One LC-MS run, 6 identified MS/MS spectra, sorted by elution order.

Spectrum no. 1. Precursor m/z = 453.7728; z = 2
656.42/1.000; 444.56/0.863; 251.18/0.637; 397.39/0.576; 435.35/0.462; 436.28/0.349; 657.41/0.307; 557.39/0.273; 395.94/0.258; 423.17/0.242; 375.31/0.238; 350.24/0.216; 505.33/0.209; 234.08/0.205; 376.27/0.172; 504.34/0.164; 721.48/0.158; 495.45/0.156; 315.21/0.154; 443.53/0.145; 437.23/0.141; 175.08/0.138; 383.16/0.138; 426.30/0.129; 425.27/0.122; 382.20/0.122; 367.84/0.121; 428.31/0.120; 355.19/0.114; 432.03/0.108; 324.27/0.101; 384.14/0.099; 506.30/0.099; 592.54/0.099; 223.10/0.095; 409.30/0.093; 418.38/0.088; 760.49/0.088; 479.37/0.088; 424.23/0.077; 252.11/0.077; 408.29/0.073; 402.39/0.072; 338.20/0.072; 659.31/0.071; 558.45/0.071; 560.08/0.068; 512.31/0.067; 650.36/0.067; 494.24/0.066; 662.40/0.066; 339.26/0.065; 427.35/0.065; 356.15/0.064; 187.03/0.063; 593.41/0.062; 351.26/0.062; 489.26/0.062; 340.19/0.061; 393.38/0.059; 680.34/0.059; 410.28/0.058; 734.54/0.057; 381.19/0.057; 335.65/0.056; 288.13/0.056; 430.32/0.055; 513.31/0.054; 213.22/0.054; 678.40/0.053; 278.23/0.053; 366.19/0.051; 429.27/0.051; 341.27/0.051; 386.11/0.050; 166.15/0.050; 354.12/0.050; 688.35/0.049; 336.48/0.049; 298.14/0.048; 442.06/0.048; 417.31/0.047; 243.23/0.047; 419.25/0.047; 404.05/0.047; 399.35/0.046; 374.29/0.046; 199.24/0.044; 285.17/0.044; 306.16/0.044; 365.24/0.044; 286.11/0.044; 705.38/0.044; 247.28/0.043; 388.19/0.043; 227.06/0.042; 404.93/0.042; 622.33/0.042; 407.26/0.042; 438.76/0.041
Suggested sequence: LHVEIPAK
Estimated confidence: 99%
Calculated monoisotopic mass: 905.5335 Da | Matched intensity: 37% | Bonds covered: 6 of 7 | From protein: GTPase Obg (obg, Q1DC95) | Protein's organism: Myxococcus xanthus | Precursor neutral mass: 905.531 Da
Peak annotations:
y3	315.21
y4	428.31
y5	557.39
y6	656.42
y7 2+	397.39
b2	251.18
b3	350.24
b4	479.37
b7	760.49
a2	223.10
p-H2O 2+	444.56
b3 iso1	351.26
y5 iso1	558.45
y6 iso1	657.41

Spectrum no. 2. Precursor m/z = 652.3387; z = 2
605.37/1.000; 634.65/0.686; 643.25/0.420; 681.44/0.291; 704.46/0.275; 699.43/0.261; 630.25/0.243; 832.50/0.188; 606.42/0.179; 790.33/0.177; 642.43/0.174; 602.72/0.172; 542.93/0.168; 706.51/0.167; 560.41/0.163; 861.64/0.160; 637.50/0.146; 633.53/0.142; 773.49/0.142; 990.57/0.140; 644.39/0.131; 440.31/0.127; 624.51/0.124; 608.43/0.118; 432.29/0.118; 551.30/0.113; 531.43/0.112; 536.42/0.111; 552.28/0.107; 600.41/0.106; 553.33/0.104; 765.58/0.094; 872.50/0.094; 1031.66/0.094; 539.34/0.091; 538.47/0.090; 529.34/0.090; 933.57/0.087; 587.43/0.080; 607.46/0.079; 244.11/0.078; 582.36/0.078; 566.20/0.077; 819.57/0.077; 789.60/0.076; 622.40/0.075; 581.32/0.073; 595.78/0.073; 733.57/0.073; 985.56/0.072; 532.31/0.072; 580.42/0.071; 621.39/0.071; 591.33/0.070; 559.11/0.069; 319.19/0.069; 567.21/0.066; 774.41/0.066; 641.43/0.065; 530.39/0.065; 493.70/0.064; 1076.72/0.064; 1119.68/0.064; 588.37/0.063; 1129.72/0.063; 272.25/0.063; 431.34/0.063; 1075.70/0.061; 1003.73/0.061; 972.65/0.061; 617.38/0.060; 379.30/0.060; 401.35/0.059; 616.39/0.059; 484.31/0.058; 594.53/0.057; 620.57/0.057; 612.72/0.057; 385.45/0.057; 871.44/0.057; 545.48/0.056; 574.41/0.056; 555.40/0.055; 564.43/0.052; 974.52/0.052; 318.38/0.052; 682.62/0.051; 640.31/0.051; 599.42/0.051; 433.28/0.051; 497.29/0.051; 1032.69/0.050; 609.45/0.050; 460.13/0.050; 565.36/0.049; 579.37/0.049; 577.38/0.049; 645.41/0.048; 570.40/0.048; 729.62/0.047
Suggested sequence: LAEGTQVPEGFR
Estimated confidence: 99%
Calculated monoisotopic mass: 1302.6568 Da | Matched intensity: 32% | Bonds covered: 8 of 11 | From protein: DUF4340 domain-containing protein (MXAN_0446, Q1DF57) | Protein's organism: Myxococcus xanthus | Precursor neutral mass: 1302.663 Da
Peak annotations:
y3	379.30
y5	605.37
y6	704.46
y7	832.50
y8	933.57
y9	990.57
y10	1119.68
y10 2+	560.41
b6	600.41
b7	699.43
b11	1129.72
y9-H2O	972.65
b6-H2O	582.36
b7-H2O	681.44
p-H2O 2+	643.25
y5 iso1	606.42
b7-H2O iso1	682.62

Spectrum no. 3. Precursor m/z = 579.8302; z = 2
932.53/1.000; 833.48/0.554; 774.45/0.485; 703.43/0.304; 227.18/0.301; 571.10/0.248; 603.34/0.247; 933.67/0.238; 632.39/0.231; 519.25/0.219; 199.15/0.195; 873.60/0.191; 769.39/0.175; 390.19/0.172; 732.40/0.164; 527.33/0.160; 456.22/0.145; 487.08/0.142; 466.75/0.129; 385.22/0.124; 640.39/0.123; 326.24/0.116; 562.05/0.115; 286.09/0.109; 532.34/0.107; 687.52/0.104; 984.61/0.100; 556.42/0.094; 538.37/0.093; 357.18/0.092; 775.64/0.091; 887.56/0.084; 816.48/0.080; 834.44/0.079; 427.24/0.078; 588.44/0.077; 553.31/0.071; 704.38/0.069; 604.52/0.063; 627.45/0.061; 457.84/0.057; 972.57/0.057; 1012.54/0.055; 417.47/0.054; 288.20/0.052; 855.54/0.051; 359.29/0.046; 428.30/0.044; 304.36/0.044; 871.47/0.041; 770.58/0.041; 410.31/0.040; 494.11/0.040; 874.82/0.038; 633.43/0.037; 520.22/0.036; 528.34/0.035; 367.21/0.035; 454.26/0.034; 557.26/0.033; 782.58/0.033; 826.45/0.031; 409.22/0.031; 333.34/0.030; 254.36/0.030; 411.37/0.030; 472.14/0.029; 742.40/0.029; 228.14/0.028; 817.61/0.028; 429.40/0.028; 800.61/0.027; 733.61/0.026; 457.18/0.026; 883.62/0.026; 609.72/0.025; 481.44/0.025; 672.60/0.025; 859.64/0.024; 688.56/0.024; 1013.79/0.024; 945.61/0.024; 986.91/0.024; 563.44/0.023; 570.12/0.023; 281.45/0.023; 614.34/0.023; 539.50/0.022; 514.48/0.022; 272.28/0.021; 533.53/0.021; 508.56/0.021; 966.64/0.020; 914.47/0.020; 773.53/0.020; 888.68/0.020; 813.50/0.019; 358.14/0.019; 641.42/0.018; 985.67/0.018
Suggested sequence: ATVAEVTQALR
Estimated confidence: 90%
Calculated monoisotopic mass: 1157.6404 Da | Matched intensity: 11% | Bonds covered: 8 of 10 | From protein: aspartate-semialdehyde dehydrogenase (asd, Q1D7W5) | Protein's organism: Myxococcus xanthus | Precursor neutral mass: 1157.646 Da
Peak annotations:
y2	288.20
y3	359.29
y4	487.08
y5	588.44
y6	687.52
y7	816.48
y8	887.56
b3	272.28
b5	472.14
b9	871.47
b10	984.61
b5-H2O	454.26
b6-H2O	553.31
y6 iso1	688.56
y7 iso1	817.61
y8 iso1	888.68
b10 iso1	985.67

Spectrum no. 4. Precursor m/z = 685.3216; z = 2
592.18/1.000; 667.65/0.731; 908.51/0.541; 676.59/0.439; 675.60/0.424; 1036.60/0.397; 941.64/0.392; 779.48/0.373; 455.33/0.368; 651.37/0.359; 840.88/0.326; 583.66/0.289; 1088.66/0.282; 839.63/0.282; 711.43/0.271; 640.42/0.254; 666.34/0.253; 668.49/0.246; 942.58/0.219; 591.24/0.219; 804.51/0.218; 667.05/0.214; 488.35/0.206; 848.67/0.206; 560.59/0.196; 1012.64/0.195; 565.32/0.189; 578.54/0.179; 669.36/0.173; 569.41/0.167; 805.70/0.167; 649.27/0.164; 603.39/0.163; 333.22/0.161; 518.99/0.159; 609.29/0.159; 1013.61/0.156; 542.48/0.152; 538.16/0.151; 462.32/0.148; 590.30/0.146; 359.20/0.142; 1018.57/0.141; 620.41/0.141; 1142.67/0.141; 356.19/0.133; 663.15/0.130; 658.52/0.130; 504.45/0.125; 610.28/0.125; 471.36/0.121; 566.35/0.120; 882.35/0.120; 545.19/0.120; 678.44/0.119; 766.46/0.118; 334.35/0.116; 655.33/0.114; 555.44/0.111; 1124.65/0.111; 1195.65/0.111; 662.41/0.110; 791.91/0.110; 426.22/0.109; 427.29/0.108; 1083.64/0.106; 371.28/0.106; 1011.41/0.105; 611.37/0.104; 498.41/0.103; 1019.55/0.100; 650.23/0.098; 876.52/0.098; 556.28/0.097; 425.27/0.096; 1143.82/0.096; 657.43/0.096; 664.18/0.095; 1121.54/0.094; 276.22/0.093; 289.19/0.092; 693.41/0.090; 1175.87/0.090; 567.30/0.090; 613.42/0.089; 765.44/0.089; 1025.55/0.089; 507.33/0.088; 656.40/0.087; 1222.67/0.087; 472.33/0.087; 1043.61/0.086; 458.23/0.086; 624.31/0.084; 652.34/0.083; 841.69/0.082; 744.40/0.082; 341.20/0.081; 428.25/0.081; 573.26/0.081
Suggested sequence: DAFQEQYELAR
Estimated confidence: 99%
Calculated monoisotopic mass: 1368.6310 Da | Matched intensity: 27% | Bonds covered: 8 of 10 | From protein: Na+/H+ antiporter (MXAN_5112, Q1D257) | Protein's organism: Myxococcus xanthus | Precursor neutral mass: 1368.629 Da
Peak annotations:
y3	359.20
y4	488.35
y5	651.37
y6	779.48
y7	908.51
y8	1036.60
y8 2+	518.99
y9 2+	592.18
b4	462.32
b5	591.24
b7	882.35
b8	1011.41
b10	1195.65
y4-NH3	471.36
y8-H2O	1018.57
b5-H2O	573.26
p-H2O 2+	676.59
y5 iso1	652.34

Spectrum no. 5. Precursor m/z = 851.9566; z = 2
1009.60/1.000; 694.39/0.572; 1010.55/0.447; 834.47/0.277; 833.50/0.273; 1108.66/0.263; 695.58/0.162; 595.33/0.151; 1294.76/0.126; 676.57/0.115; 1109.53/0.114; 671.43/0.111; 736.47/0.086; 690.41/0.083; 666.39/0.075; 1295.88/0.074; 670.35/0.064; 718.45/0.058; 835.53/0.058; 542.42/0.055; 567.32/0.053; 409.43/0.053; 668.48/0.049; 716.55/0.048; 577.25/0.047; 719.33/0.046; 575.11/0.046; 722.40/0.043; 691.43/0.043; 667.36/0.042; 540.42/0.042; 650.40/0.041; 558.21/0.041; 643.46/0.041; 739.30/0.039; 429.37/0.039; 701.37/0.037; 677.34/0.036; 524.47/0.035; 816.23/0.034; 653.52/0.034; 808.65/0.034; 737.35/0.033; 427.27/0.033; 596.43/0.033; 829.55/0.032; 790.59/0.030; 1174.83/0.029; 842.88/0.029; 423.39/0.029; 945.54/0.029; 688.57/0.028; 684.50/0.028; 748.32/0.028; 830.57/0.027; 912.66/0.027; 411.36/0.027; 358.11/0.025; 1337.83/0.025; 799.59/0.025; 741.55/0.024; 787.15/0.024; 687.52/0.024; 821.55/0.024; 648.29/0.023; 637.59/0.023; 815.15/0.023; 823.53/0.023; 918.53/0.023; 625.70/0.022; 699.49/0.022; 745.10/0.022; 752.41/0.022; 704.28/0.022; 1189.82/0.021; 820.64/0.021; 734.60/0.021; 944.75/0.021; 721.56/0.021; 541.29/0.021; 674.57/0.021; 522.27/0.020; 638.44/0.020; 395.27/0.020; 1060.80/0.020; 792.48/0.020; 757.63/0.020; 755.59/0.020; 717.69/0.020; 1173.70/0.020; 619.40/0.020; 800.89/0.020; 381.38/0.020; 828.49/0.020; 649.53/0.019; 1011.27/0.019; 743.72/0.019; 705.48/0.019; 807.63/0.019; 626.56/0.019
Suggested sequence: GTLHWVPGNAPVAEVR
Estimated confidence: 99%
Calculated monoisotopic mass: 1701.8951 Da | Matched intensity: 50% | Bonds covered: 5 of 15 | From protein: Glutamine--tRNA ligase (glnS, Q1D9U0) | Protein's organism: Myxococcus xanthus | Precursor neutral mass: 1701.899 Da
Peak annotations:
y6	670.35
y7	741.55
y10	1009.60
y11	1108.66
y12	1294.76
b5	595.33
b6	694.39
b5-H2O	577.25
b9-NH3	945.54
a5	567.32
a6	666.39
b5 iso1	596.43
b6 iso1	695.58
y10 iso1	1010.55
y11 iso1	1109.53
y12 iso1	1295.88

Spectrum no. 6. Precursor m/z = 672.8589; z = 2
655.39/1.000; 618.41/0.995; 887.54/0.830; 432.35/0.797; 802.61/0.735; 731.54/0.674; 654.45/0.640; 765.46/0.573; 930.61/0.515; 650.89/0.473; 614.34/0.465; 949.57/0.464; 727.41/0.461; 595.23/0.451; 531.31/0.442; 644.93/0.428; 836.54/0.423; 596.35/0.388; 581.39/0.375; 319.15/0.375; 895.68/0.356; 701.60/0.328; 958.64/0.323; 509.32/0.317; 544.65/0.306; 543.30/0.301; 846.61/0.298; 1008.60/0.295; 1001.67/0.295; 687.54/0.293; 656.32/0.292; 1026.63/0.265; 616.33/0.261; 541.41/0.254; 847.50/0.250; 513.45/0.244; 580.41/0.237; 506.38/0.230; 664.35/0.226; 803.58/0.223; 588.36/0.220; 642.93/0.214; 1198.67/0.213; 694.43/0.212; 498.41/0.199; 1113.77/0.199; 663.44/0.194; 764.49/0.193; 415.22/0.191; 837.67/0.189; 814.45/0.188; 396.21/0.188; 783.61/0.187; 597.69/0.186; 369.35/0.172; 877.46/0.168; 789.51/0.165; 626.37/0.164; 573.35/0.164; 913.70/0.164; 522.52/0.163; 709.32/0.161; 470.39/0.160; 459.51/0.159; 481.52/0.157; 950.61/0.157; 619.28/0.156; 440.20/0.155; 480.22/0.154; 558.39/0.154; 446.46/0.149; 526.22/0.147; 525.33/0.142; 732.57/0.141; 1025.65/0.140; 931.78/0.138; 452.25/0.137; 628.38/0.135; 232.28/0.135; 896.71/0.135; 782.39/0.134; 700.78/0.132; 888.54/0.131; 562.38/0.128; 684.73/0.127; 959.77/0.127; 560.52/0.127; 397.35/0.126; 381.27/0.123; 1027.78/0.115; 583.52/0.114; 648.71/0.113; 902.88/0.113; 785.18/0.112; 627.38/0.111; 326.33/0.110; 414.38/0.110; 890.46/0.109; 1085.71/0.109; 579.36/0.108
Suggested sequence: EDVAQALSVLSGR
Estimated confidence: 99%
Calculated monoisotopic mass: 1343.7045 Da | Matched intensity: 32% | Bonds covered: 9 of 12 | From protein: Phosphoribosylformylglycinamidine cyclo-ligase (purM, Q1D8V5) | Protein's organism: Myxococcus xanthus | Precursor neutral mass: 1343.703 Da
Peak annotations:
y2	232.28
y3	319.15
y4	432.35
y5	531.31
y6	618.41
y7	731.54
y8	802.61
y9	930.61
y10	1001.67
b4	415.22
b5	543.30
b6	614.34
b7	727.41
b8	814.45
b10	1026.63
y12-NH3	1198.67
b5-H2O	525.33
b5-NH3	526.22
b10-H2O	1008.60
y6 iso1	619.28
y7 iso1	732.57
y8 iso1	803.58
y9 iso1	931.78
b10 iso1	1027.78

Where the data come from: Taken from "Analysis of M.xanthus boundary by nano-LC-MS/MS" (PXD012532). Sampled organism(s): Myxococcus xanthus DK 1622. Conditions of this sample: strain: DK1622; material: colony cells from interaction zone; medium: CTT agar (1.5%); pairing: wild type with wild type (non-boundary); genotype: wild type. The sample was digested using trypsin. Precursors were fragmented using CID; instrument: LTQ Orbitrap Velos. Fragment m/z values are accurate only to about 0.5.